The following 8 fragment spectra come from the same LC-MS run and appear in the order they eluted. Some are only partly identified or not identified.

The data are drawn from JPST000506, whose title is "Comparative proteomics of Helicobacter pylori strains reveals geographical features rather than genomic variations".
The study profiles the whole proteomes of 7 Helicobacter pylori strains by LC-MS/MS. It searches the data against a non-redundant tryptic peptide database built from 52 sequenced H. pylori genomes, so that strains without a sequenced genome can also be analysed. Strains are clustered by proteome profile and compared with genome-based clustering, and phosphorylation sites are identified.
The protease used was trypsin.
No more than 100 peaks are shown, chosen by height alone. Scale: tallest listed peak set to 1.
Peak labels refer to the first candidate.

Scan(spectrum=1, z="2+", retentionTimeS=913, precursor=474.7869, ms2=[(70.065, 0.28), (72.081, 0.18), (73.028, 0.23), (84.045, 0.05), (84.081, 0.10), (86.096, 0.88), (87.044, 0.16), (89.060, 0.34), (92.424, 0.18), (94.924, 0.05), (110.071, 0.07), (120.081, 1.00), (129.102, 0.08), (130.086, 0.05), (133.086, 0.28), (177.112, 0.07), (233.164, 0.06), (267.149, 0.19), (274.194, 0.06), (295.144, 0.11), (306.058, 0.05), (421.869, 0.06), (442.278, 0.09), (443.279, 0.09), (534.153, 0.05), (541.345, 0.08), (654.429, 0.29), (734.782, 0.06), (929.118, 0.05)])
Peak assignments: 442.28 y4, 541.35 y5 +V, 654.43 y6 +I, 295.14 b2 +FF, 267.15 a2, 70.07 Imm-P, 72.08 Imm-V, 86.10 Imm-L/I, 120.08 Imm-F
What it could be:
1) FFIVPGLR, 0.90

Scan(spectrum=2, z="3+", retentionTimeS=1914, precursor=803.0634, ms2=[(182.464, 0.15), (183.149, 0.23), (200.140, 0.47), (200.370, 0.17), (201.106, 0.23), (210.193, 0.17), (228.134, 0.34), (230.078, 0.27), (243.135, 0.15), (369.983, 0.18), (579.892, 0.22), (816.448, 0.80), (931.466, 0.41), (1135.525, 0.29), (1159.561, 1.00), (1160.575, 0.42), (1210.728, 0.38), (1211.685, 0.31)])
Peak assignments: 931.47 y8, 1159.56 y10 +PM, 228.13 b2 +NL, 1135.53 b10, 200.14 a2, 230.08 DN internal, 243.14 LE internal
What it could be:
1) NLEVIAEHDNIPMAIINEEDK, 0.60

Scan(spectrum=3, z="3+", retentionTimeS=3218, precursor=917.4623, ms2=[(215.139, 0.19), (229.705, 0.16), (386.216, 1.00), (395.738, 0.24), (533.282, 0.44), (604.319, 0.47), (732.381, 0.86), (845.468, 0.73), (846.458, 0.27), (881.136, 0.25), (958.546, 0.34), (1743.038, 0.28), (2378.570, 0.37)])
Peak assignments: 386.22 y3 +PNR, 533.28 y4 +F, 604.32 y5 +A, 732.38 y6 +Q, 845.47 y7 +L, 958.55 y8 +I, 215.14 b2 +TL
What it could be:
1) TLQSALNQGDFKDESSAILQAFPNR, 0.90

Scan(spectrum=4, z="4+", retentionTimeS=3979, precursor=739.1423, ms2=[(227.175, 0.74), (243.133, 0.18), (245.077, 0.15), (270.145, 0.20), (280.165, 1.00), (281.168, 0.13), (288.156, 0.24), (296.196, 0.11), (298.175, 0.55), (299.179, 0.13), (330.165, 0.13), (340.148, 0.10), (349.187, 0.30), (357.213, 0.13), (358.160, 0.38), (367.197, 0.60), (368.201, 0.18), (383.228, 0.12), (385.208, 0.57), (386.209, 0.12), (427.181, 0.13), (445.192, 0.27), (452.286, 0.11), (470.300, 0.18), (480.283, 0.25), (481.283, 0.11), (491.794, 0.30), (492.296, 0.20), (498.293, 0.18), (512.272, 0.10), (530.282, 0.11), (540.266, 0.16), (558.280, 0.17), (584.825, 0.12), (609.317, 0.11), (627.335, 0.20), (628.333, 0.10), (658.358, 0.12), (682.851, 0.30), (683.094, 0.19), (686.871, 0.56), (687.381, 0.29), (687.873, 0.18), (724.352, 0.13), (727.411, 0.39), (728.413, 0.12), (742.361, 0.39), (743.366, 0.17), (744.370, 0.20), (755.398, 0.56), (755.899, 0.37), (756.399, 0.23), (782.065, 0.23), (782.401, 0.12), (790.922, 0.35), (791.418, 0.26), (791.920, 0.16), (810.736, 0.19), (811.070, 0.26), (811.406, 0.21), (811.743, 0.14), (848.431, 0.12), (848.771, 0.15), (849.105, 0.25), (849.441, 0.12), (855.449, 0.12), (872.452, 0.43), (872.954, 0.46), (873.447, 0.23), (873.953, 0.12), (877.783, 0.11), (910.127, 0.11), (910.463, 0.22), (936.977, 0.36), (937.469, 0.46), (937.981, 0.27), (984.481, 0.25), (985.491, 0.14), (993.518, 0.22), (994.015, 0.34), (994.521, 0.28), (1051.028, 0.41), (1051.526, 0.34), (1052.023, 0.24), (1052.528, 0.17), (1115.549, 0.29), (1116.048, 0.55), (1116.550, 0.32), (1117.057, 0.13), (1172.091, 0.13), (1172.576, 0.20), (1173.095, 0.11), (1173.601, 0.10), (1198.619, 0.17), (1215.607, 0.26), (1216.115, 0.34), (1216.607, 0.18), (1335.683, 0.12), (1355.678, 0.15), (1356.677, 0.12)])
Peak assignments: 727.41 y6, 491.79 y8(2+) +VR, 584.83 y10(2+) +GE, 658.36 y11(2+) +F, 686.87 y12(2+) +G, 755.40 y13(2+) +H, 790.92 y14(2+) +A, 872.45 y15(2+) +Y, 936.98 y16(2+) +E, 993.52 y17(2+) +L, 1051.03 y18(2+) +D, 1115.55 y19(2+) +E, 1172.09 y20(2+) +L, 1215.61 y21(2+) +S, 810.74 y21(3+), 848.43 y22(3+) +L, 227.18 b2 +II, 1355.68 y24-NH3(2+), 270.15 SLS-H2O internal, 280.17 IPS-H2O internal, 288.16 SLS internal, 298.18 IPS internal, 330.17 SLE internal, 340.15 LED-H2O internal, 358.16 LED internal, 385.21 PSLS internal, 445.19 SLED internal, 498.29 PSLSL internal, 627.34 PSLSLE internal, 281.17 IPS-H2O internal isotope, 299.18 IPS internal isotope, 386.21 PSLS internal isotope, 492.30 y8(2+) isotope, 628.33 PSLSLE internal isotope, 728.41 y6 isotope, 755.90 y13(2+) isotope, 756.40 y13(2+) 2nd isotope, 791.42 y14(2+) isotope, 791.92 y14(2+) 2nd isotope, 811.07 y21(3+) isotope, 811.41 y21(3+) 2nd isotope, 811.74 y21(3+) 3rd isotope, 848.77 y22(3+) isotope, 849.11 y22(3+) 2nd isotope, 849.44 y22(3+) 3rd isotope, 872.95 y15(2+) isotope, 994.02 y17(2+) isotope, 994.52 y17(2+) 2nd isotope, 1051.53 y18(2+) isotope, 1052.02 y18(2+) 2nd isotope, 1052.53 y18(2+) 3rd isotope, 1116.05 y19(2+) isotope, 1116.55 y19(2+) 2nd isotope, 1117.06 y19(2+) 3rd isotope, 1216.12 y21(2+) isotope, 1216.61 y21(2+) 2nd isotope
What it could be:
1) IIPSLSLEDLEYAHGFGEVRPQVLDR, 0.99

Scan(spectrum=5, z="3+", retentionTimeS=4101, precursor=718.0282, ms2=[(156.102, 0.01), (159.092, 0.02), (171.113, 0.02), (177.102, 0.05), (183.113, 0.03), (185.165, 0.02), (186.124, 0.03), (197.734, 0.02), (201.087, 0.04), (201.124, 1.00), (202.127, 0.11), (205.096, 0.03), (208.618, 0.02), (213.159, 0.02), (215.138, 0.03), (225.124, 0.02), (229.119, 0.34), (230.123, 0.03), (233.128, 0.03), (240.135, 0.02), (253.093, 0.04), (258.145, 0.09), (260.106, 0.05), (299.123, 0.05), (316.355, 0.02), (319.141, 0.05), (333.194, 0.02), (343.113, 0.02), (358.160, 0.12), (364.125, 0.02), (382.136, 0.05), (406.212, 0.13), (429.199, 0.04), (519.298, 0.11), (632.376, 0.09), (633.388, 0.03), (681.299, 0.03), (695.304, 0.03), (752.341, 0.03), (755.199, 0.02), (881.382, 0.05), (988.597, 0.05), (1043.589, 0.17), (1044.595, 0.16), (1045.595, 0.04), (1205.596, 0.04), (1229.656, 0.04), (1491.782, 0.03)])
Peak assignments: 406.21 y3 +MQK, 519.30 y4 +I, 632.38 y5 +L, 1043.59 y9, 1229.66 y10 +W, 229.12 b2 +DL, 358.16 b3 +E, 429.20 b4 +A, 258.15 y2-NH3, 752.34 b13-NH3(2+), 201.12 a2, 185.17 VL-CO internal, 201.09 EA internal, 213.16 VL internal, 253.09 DH internal, 260.11 MQ internal, 364.13 EDH-H2O internal, 382.14 EDH internal, 159.09 Imm-W, 202.13 a2 isotope, 230.12 b2 isotope, 1044.60 y9 isotope, 1045.60 y9 2nd isotope
What it could be:
1) DLEALEDHWPSQVLIMQK, 0.90

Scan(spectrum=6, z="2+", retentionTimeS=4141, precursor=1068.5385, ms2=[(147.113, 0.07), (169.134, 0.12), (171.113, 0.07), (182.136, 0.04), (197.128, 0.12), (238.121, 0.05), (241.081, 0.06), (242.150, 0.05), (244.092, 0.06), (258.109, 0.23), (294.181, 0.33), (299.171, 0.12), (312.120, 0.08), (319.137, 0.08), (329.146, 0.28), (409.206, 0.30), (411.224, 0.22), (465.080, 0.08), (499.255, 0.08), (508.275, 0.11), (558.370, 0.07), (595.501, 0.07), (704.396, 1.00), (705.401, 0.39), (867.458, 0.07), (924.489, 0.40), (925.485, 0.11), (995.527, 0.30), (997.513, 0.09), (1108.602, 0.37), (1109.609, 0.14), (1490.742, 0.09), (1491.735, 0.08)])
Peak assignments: 147.11 y1 +K, 294.18 y2 +F, 409.21 y3 +D, 508.28 y4 +V, 704.40 y6 +PV, 867.46 y7 +Y, 924.49 y8 +G, 995.53 y9 +A, 1108.60 y10 +L, 171.11 b2 +GI, 299.17 b3 +Q, 499.26 b5 +EA, 169.13 PV-CO internal, 197.13 PV internal, 242.15 IQ internal, 258.11 QE internal, 329.15 QEA internal, 411.22 PVVD internal, 705.40 y6 isotope, 925.49 y8 isotope, 1109.61 y10 isotope
What it could be:
1) GIQEAMQNGVLAGYPVVDFK, 0.90

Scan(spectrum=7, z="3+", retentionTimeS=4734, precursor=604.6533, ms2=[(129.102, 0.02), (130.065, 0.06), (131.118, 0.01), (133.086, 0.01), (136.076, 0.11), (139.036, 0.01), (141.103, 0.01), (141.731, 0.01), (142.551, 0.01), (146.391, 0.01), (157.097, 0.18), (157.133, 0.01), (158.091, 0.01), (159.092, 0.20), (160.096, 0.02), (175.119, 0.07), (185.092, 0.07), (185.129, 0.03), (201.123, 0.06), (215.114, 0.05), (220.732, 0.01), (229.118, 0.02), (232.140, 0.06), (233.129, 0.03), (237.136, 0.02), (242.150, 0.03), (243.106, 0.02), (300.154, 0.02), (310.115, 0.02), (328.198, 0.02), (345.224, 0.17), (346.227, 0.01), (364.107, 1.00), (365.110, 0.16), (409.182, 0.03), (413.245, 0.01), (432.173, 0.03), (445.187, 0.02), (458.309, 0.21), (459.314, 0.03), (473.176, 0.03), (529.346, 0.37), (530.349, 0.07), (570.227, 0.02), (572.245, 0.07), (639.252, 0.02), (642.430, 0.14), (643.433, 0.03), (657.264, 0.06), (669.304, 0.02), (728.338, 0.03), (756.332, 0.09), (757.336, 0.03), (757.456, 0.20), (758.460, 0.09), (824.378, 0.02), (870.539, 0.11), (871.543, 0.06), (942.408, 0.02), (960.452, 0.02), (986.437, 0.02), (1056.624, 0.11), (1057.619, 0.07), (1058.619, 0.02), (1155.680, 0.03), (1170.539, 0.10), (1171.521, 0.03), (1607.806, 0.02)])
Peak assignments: 175.12 y1 +R, 232.14 y2 +G, 345.22 y3 +L, 458.31 y4 +I, 529.35 y5 +A, 642.43 y6 +I, 757.46 y7 +D, 870.54 y8 +L, 1056.62 y9 +W, 1155.68 y10 +V, 185.09 b2 +SP, 657.26 b6, 756.33 b7 +V, 942.41 b8 +W, 158.09 y1-NH3, 215.11 y2-NH3, 328.20 y3-NH3, 639.25 b6-H2O, 157.10 a2, 728.34 a7, 157.13 IA-CO internal, 185.13 IA internal, 201.12 LD-CO internal, 229.12 LD internal, 237.14 HV internal, 300.15 DIA internal, 310.12 GDH internal, 409.18 GDHV internal, 473.18 YGDH internal, 570.23 PYGDH internal, 669.30 PYGDHV internal, 136.08 Imm-Y, 159.09 Imm-W, 160.10 Imm-W isotope, 346.23 y3 isotope, 459.31 y4 isotope, 530.35 y5 isotope, 643.43 y6 isotope, 757.34 b7 isotope, 758.46 y7 isotope, 871.54 y8 isotope, 1057.62 y9 isotope, 1058.62 y9 2nd isotope
What it could be:
1) SPYGDHVWLDIAILGR, 0.99

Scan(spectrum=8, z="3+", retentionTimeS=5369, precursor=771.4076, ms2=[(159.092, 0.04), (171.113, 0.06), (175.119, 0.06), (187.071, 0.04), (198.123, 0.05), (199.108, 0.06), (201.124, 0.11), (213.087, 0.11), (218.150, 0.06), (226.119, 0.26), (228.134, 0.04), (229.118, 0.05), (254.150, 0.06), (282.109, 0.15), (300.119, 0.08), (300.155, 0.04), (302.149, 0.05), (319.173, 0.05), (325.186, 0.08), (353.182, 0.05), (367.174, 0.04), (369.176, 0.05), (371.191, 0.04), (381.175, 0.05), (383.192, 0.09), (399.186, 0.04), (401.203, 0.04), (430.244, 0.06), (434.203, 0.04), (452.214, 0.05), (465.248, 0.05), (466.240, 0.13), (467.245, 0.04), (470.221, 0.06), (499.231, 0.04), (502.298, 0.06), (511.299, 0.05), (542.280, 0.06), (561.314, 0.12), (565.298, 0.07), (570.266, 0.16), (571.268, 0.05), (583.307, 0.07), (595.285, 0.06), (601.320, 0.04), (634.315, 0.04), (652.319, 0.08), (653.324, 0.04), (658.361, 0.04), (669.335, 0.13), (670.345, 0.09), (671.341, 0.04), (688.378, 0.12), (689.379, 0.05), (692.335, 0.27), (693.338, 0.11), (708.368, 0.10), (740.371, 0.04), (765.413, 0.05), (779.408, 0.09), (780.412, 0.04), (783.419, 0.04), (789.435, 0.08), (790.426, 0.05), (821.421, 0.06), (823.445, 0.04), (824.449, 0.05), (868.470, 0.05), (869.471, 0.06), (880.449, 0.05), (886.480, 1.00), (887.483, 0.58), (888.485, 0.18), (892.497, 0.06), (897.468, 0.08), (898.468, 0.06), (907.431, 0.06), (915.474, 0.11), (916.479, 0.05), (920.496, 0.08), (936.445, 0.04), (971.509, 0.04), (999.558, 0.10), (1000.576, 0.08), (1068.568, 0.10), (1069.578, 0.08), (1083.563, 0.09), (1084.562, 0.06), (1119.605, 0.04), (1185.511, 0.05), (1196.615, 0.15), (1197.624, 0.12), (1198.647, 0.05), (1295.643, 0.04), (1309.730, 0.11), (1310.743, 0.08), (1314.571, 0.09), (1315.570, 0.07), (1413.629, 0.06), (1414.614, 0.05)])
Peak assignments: 218.15 y2 +AK, 502.30 y5 +NAV, 688.38 y6 +W, 789.44 y7 +T, 886.48 y8 +P, 999.56 y9 +I, 187.07 b2 +EG, 300.16 b3 +I, 401.20 b4 +T, 601.32 b6 +SI, 915.47 b9 +SLN, 201.12 y2-NH3, 868.47 y8-H2O, 383.19 b4-H2O, 470.22 b5-H2O, 583.31 b6-H2O, 783.42 b8-H2O, 897.47 b9-H2O, 1295.64 b13-H2O, 887.48 a9, 765.41 precursor-H2O(3+), 282.11 PDS-H2O internal, 300.12 PDS internal, 325.19 LNP internal, 399.19 PDSV internal, 499.23 PTWN internal, 570.27 PTWNA internal, 669.34 PTWNAV internal, 159.09 Imm-W, 571.27 PTWNA internal isotope, 689.38 y6 isotope, 888.49 a9 isotope, 898.47 b9-H2O isotope, 916.48 b9 isotope
What it could be:
1) EGITSISLNPDSVIPTWNAVAK, 0.99